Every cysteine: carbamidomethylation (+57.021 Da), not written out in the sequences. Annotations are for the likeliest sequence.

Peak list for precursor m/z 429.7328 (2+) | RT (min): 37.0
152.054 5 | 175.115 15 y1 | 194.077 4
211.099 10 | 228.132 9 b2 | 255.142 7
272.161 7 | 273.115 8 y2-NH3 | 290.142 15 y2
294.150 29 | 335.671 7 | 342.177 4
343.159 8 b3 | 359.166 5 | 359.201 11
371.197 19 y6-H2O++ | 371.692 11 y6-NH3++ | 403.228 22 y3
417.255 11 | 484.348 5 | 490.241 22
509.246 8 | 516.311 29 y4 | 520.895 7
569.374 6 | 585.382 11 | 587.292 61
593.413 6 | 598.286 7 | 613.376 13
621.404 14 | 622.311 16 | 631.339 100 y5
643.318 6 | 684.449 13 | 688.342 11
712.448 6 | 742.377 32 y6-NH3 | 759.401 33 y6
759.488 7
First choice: VQDLIDR 99%
PTMs: none
Elemental formula: C36H63N11O13
Intensity explained: 49%
From protein: Internal virion protein (gp37, A9J7C5)
Neutral mass: 857.451 Da
Stretches of unproven order: none

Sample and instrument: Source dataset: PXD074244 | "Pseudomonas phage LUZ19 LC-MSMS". The sample derives from Pseudomonas phage LUZ19. The enzyme used for digestion was trypsin. The measurements were made on impact II.